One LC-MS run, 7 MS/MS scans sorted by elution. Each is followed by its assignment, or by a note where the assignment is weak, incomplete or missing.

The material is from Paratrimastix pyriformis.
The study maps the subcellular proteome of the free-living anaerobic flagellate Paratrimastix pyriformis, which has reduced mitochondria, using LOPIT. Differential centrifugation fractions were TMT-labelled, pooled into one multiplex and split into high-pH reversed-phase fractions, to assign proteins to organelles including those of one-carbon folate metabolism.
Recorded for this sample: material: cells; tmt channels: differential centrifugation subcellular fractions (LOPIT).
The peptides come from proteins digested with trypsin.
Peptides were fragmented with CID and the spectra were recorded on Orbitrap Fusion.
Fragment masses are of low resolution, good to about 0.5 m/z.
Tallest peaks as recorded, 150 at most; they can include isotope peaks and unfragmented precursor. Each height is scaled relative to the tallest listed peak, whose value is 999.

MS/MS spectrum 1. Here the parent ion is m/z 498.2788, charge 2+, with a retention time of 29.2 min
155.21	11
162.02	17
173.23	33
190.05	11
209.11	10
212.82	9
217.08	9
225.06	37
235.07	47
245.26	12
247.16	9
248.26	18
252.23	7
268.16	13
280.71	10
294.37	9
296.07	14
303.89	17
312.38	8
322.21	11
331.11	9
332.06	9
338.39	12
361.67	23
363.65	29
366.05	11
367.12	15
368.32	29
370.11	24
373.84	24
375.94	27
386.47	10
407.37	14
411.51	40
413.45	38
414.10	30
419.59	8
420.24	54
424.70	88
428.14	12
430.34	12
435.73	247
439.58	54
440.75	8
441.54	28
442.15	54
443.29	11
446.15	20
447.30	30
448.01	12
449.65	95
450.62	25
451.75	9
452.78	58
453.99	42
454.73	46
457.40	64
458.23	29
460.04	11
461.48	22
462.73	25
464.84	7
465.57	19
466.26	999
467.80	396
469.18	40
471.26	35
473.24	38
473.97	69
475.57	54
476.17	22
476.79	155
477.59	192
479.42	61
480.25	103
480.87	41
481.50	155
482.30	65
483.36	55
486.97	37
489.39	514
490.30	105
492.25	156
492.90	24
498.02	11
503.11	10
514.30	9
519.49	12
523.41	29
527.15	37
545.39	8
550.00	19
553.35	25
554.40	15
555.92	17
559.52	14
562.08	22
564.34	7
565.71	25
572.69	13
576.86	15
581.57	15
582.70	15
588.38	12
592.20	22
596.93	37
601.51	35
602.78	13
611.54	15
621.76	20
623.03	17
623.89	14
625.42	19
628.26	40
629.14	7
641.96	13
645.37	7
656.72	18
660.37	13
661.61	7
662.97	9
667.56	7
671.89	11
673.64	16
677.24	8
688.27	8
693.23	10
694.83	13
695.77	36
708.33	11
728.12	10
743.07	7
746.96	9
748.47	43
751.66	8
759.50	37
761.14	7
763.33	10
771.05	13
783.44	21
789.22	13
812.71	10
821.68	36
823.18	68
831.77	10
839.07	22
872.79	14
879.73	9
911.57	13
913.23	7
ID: unknown

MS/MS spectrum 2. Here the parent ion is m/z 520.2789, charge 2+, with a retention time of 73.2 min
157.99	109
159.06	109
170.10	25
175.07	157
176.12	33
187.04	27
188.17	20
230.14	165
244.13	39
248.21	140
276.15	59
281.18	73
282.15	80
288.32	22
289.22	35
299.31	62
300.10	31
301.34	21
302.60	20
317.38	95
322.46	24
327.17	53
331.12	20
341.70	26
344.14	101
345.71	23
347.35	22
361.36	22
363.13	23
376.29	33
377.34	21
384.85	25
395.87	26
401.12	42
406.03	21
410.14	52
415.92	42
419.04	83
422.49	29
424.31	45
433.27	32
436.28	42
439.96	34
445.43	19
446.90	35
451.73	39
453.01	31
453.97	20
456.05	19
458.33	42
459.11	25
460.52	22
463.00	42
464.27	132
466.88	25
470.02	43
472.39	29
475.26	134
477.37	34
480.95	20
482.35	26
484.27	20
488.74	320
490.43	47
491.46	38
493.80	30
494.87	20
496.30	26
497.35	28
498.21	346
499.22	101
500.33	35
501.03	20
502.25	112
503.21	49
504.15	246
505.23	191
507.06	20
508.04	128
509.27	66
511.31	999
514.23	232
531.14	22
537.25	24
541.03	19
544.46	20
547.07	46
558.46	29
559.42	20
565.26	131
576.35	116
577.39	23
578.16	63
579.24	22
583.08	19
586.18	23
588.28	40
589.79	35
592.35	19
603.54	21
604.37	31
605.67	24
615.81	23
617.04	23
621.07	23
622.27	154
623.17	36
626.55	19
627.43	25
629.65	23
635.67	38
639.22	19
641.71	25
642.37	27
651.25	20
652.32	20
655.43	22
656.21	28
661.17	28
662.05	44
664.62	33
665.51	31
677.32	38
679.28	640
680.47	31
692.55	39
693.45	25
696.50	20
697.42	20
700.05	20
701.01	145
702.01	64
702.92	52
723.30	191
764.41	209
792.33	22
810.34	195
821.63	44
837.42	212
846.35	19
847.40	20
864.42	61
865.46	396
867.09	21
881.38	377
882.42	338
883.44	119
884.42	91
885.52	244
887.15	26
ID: (+229.16)-SFTGGWR (confidence 90%)
Fragment matches: 511.31 = precursor-18^2 | 679.28 = b5 | 865.46 = b6 | 837.42 = a6 | 723.30 = y6 | 175.07 = y1 | 622.27 = b4 | 475.26 = y4 | 464.27 = b2 | 565.26 = b3 | 576.35 = y5 | 159.06 = immonium W | 157.99 = y1-17 | 344.14 = y2-17 | 436.28 = a2 | 623.17 = b4 M+1 | 680.47 = b5 M+1 | 537.25 = a3 | 577.39 = y5 M+1 | 847.40 = b6-18

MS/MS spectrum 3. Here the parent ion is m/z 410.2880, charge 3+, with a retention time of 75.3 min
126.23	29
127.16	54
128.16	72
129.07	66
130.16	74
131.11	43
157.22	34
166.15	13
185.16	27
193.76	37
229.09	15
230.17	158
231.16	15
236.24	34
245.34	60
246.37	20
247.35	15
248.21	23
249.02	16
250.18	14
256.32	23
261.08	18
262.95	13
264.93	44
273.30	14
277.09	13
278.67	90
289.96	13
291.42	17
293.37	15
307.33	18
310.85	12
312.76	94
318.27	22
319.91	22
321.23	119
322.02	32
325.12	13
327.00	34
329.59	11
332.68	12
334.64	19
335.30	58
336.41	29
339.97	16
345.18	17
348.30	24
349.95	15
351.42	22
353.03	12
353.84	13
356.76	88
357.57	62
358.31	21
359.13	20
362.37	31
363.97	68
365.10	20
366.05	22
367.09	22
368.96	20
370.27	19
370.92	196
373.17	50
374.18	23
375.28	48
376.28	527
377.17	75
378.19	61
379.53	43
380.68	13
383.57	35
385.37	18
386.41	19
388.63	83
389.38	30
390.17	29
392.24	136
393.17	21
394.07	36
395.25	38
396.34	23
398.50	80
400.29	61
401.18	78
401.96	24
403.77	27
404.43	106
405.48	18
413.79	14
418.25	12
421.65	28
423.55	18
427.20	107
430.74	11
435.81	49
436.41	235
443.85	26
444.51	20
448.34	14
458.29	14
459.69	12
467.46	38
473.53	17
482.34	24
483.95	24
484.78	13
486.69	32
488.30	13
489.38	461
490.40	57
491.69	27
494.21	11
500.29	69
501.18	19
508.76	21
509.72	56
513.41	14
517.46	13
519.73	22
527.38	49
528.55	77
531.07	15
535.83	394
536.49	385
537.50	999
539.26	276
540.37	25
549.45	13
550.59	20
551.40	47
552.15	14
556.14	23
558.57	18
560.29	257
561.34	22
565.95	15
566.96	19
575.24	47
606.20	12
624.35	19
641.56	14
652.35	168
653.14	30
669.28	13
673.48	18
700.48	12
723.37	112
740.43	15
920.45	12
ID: (+229.16)-RLGIALK(+229.16) (confidence 80%)
Fragment matches: 376.28 = y1 | 489.38 = y2 | 539.26 = b3-17 | 560.29 = y3 | 370.92 = b5^2 | 427.20 = b6^2 | 404.43 = precursor-18^3 | 278.67 = b3^2 | 377.17 = y1 M+1 | 490.40 = y2 M+1 | 540.37 = b3-17 M+1 | 561.34 = y3 M+1

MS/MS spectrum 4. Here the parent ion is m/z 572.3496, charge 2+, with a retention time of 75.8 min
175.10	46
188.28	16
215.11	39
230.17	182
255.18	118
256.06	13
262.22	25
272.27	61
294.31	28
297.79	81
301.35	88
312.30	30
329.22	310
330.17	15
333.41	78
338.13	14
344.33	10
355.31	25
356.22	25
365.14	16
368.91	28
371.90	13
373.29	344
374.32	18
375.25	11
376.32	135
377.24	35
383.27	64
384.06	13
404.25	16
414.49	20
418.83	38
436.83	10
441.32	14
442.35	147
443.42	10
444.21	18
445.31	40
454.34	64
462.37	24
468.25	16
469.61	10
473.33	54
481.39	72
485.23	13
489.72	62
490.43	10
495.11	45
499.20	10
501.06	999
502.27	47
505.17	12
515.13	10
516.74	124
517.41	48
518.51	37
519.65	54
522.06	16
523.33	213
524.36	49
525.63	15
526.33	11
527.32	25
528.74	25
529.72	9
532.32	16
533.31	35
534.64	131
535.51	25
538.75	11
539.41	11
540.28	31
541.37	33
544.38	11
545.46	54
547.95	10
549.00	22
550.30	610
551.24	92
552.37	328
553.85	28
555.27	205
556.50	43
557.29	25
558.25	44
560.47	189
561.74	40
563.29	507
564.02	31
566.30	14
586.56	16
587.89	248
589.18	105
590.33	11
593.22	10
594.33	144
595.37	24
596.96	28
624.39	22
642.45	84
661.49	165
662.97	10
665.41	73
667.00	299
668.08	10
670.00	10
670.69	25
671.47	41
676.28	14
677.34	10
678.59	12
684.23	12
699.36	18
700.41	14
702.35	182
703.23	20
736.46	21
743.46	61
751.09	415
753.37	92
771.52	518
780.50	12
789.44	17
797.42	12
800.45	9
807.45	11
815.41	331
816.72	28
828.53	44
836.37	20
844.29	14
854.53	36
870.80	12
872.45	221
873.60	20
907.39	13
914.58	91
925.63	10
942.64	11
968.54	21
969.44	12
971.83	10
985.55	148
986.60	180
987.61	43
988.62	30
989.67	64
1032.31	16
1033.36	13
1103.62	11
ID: (+229.16)-VLISETPR (confidence 98%)
Fragment matches: 771.52 = b5 | 563.29 = precursor-18^2 | 373.29 = y3 | 815.41 = y7 | 329.22 = b1 | 872.45 = b6 | 555.27 = b3 | 702.35 = y6 | 442.35 = b2 | 255.18 = y2-17 | 589.18 = y5 | 753.37 = b5-18 | 301.35 = a1 | 642.45 = b4 | 272.27 = y2 | 743.46 = a5 | 175.10 = y1 | 854.53 = b6-18 | 356.22 = y3-17 | 527.32 = a3 | 624.39 = b4-18 | 873.60 = b6 M+1 | 703.23 = y6 M+1 | 374.32 = y3 M+1 | 590.33 = y5 M+1 | 443.42 = b2 M+1

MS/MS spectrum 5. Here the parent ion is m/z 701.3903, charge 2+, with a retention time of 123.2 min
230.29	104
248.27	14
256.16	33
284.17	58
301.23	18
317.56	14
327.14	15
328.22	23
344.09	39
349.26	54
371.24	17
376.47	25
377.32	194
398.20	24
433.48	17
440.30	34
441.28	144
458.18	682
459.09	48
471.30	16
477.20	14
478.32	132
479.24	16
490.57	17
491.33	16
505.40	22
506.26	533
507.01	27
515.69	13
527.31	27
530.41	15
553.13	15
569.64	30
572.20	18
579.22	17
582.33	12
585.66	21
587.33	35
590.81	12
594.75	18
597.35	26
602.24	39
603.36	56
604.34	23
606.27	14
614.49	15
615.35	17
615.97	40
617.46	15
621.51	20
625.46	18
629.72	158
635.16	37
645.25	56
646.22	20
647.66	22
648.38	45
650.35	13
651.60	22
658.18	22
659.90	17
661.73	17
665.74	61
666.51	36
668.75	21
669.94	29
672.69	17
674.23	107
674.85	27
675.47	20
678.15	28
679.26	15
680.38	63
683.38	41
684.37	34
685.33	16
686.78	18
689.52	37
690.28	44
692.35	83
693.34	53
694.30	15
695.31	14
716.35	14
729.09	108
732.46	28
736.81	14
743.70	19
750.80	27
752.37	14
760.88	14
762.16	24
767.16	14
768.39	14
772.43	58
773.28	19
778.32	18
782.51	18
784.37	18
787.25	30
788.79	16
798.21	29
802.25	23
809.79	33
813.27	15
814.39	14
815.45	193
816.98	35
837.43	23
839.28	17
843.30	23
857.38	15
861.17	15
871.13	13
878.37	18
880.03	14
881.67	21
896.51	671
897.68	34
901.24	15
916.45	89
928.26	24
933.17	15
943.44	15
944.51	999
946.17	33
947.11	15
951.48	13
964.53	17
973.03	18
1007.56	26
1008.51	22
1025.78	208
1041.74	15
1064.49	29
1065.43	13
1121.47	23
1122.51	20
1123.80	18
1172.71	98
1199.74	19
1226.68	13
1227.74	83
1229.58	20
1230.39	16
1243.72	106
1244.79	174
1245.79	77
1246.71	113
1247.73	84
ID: (+229.16)-FEPVLEPWR (confidence 90%)
Fragment matches: 944.51 = b6 | 458.18 = y3 | 896.51 = y7 | 506.26 = b2 | 1025.78 = y8 | 377.32 = b1 | 815.45 = b5 | 441.28 = y3-17 | 478.32 = a2 | 916.45 = a6 | 1227.74 = b8 | 692.35 = precursor-18^2 | 603.36 = b3 | 349.26 = a1 | 459.09 = y3 M+1 | 683.38 = y5-17 | 344.09 = y2-17 | 587.33 = y4 | 897.68 = y7 M+1 | 1007.56 = y8-18 | 604.34 = b3 M+1

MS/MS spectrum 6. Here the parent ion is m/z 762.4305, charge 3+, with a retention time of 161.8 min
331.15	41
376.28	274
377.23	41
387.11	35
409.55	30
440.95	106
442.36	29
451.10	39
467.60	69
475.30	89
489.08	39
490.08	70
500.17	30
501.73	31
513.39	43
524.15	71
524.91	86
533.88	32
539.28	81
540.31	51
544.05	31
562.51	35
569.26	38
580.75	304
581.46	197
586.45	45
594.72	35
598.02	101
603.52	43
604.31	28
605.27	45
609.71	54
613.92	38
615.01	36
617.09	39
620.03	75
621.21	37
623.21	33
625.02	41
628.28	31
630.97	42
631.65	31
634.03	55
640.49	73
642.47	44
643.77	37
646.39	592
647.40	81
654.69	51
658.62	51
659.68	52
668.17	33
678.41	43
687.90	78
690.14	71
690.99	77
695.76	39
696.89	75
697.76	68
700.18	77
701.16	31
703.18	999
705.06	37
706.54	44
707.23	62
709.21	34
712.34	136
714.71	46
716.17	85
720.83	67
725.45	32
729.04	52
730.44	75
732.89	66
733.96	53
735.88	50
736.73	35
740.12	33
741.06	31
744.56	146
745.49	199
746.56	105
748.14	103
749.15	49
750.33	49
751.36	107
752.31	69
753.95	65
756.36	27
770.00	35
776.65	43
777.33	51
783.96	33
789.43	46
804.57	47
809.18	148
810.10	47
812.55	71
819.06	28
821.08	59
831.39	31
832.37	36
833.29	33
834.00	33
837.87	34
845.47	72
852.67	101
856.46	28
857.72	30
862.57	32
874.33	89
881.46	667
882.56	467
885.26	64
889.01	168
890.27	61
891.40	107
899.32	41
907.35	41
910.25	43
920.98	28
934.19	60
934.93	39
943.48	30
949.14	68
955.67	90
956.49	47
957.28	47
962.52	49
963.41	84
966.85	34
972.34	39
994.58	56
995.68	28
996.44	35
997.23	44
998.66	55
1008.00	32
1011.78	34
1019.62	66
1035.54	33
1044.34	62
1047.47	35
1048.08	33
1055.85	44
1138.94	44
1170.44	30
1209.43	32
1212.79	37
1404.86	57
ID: none found

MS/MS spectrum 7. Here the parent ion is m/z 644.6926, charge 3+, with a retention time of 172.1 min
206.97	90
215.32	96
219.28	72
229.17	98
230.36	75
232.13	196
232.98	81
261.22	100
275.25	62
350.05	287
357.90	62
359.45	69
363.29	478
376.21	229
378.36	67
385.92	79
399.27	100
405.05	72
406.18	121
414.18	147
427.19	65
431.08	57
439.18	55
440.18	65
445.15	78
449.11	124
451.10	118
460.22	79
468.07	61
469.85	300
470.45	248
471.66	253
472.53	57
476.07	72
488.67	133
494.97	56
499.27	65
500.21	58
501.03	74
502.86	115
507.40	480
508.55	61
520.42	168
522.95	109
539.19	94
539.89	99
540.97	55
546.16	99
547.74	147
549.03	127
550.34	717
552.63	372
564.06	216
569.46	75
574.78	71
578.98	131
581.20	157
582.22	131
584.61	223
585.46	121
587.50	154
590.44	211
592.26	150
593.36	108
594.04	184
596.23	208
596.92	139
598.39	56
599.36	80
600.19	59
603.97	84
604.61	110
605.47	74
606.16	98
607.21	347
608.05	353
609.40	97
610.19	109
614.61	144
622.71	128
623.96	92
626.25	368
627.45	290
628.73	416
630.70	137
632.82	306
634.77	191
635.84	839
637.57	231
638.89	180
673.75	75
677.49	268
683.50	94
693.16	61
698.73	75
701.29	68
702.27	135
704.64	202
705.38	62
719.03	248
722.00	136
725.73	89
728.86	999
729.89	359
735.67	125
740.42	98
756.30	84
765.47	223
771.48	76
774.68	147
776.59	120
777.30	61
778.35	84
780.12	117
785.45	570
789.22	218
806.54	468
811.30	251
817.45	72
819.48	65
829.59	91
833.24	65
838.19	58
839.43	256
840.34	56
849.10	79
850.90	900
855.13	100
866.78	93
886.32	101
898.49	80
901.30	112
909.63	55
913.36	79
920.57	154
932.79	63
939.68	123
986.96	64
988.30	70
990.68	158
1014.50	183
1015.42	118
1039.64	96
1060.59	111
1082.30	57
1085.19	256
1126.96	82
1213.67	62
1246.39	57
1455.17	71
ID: (+229.16)-AGNLLLMALSNELMGR (confidence 90%)
Fragment matches: 728.86 = b12^2 | 850.90 = b14^2 | 785.45 = b13^2 | 507.40 = b8^2 | 363.29 = y3 | 806.54 = y7 | 607.21 = b10^2 | 564.06 = b9^2 | 232.13 = y2 | 638.89 = precursor-18^3 | 702.27 = y6-17 | 460.22 = y8^2 | 701.29 = y6-18 | 1213.67 = b10